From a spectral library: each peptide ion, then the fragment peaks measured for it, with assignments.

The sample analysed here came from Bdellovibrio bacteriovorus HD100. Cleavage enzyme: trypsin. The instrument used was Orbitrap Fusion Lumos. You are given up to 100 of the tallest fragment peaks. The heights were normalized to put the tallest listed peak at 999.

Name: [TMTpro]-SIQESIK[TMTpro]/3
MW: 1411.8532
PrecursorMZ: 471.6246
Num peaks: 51
175.119 88
226.822 98
230.169 46
233.180 36
241.081 67
253.168 24
258.108 23 internal-QE
271.176 37
282.705 20 y2++
288.203 608
305.214 82 whole tag
310.103 33
317.198 38
345.225 24
362.236 19
364.251 29 a1+
374.235 92
388.287 31
392.246 582 b1+
406.263 31
450.318 44
451.319 999 y1+
459.323 23
475.319 14
477.335 103 a2+
487.319 87 b2-H2O+
504.334 20
505.330 557 b2+
519.346 32
522.356 120
539.314 28
564.403 205 y2+
590.383 39
592.326 72
605.393 29 a3+
633.321 14
633.387 294 b3+
637.418 16
651.435 166 y3+
654.341 286
691.337 27
762.428 114 b4+
780.400 95
780.480 52 y4+
781.401 122
784.410 108
814.424 15
821.467 12 a5+
831.453 130 b5-H2O+
832.445 27
849.463 71 b5+
Estimated probability: 0.99

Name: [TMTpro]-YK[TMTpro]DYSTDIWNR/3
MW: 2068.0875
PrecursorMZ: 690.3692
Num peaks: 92
202.035 13
226.818 234
226.834 38
230.170 179
232.177 26
233.180 131
255.108 21
272.134 71 y2-NH3+
284.103 13
289.162 50 y2+
304.230 17
305.214 144 whole tag
323.225 79
348.257 22
376.252 91
376.288 46
388.287 64
392.250 15
404.282 194
418.299 41
440.282 67 a1+
441.188 55
450.793 43 b2++
451.320 119
458.214 59 y3-NH3+
468.278 121 b1+
475.241 98 y3+
508.306 320 b3++
531.284 62
531.617 135
576.367 187
577.639 60
588.324 999 y4+
644.371 337
654.914 73
662.415 235
703.352 59 y5+
736.458 62
740.891 66
741.391 637 b7++
748.376 104
783.935 49
796.920 48
797.931 144 b8++
801.417 87 y10++
804.394 63 y6+
854.469 74
858.473 63
860.489 55
882.945 72
891.429 111 y7+
946.472 93
948.978 90
954.481 897
956.484 517
957.490 660
1004.633 53
1017.543 24
1036.494 25
1037.472 24 y8-NH3+
1042.850 20
1044.859 20
1045.534 19
1054.493 520 y8+
1152.498 28 y9-NH3+
1169.516 143 y9+
1218.589 63
1218.760 27
1222.610 34
1222.760 27
1223.615 67
1241.109 23
1307.581 17
1320.642 65
1324.649 68
1326.655 61
1432.717 23
1440.704 35
1445.708 27
1491.249 17
1603.755 24
1608.769 17
1675.780 43
1676.789 53
1682.819 23
1684.810 48
1698.855 20
1746.819 379
1750.815 103
1754.842 258
1758.856 268
1760.845 153
Estimated probability: 0.99

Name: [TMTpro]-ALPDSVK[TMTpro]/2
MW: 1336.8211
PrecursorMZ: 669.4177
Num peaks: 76
200.343 25
211.144 31 internal-LP
214.514 22
226.813 217
226.829 353
230.170 207
233.180 144
243.366 27
274.187 38
291.348 23
305.214 231 whole tag
348.257 161 a1+
359.031 52
361.026 49
368.229 51
376.251 875 b1+
376.281 48
379.709 90
385.256 65
388.289 59
413.231 29
433.272 29
440.284 31
451.319 624 y1+
461.341 135 a2+
468.277 76
477.769 51
489.335 822 b2+
534.320 38
545.291 36
550.388 118 y2+
555.310 60
585.319 29
637.420 536 y3+
671.381 43
688.363 60
692.375 67
694.383 38
701.414 392 b4+
703.383 30
752.447 89 y4+
758.906 47
766.425 30
782.454 42
783.455 42
787.418 33
788.445 146 b5+
800.426 40
800.926 61
809.931 76
838.458 32
849.498 999 y5+
859.524 48 a6+
869.498 79 b6-H2O+
870.488 94
887.517 128 b6+
905.534 27
926.030 35
928.990 26
952.505 23
953.513 68
956.912 23
962.582 248 y6+
1033.622 74
1163.632 49
1175.613 62
1176.674 499
1179.632 71
1180.676 405
1181.650 249
1182.672 299
1183.717 183
1204.616 45
1205.601 29
1208.631 30
1219.436 25
Estimated probability: 0.99

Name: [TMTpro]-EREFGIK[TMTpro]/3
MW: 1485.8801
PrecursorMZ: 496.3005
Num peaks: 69
226.817 180
226.832 44
230.169 62
233.179 53
243.378 18
269.124 23
290.184 30
294.189 21
295.681 43 b2++
296.202 32
305.213 74 whole tag
311.097 12
311.836 13
346.206 59
351.690 44 b3-NH3++
360.204 20 b3++
388.287 44
390.223 27
399.983 15
434.257 83 b1+
450.316 21
451.319 329 y1+
462.248 40 b5++
471.254 26
490.297 24 precursor-H2O+++
504.792 70
518.790 57 b6++
527.322 37 y6++
527.796 229
564.402 53 y2+
573.330 62 b2-NH3+
583.330 21
590.360 21 b2+
591.843 86
621.425 132 y3+
629.367 94
654.866 96
663.378 999
665.383 579
666.387 706
702.373 192 b3-NH3+
724.915 19
745.387 21
768.492 54 y4+
825.031 18
849.436 35 b4-NH3+
875.441 21
881.468 18
893.447 23
897.537 20 y5+
906.463 149 b5-NH3+
922.439 16
923.498 32 b5+
1008.576 64 a6+
1019.555 25 b6-NH3+
1036.575 50 b6+
1093.578 75
1147.587 111
1164.613 636
1168.612 192
1172.632 337
1174.648 122
1176.650 353
1178.645 187
1193.611 102
1200.630 77
1202.638 45
1204.638 73
1206.643 37
Estimated probability: 0.99